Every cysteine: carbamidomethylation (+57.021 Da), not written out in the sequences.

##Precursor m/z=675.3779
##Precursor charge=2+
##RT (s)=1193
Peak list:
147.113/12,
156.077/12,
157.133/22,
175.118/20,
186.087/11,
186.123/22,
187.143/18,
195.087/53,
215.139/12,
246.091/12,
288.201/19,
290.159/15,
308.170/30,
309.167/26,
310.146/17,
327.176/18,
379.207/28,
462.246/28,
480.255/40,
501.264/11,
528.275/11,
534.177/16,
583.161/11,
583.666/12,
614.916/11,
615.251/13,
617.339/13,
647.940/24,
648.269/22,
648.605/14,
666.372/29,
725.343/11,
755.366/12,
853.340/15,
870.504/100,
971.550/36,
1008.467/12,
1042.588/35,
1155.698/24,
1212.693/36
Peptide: HGLATPPLSSTLR [confident, 99%]
Chemical formula: C59H100N18O18
Monoisotopic mass: 1348.7463 Da
Precursor error: -3.7 ppm
Intensity explained: 56%
Organism: Homo sapiens
Measured neutral mass: 1348.741 Da
Residues the ladder does not order: P6-T11
Annotated peaks: {"y1+": 175.118, "y2+": 288.201, "y8+": 870.504, "y9+": 971.550, "y10+": 1042.588, "y12+": 1212.693, "b2+": 195.087, "b3+": 308.170, "b4+": 379.207, "b5+": 480.255, "b3-H2O+": 290.159, "b5-H2O+": 462.246, "precursor-H2O++": 666.372, "int TL-CO": 187.143, "int TL": 215.139}

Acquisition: Sample origin: Homo sapiens. Experimental condition: strain: HEK293T; material: virus-like particles; genotype: GAG-TANK bait. Enzyme: trypsin. Fragmentation: HCD.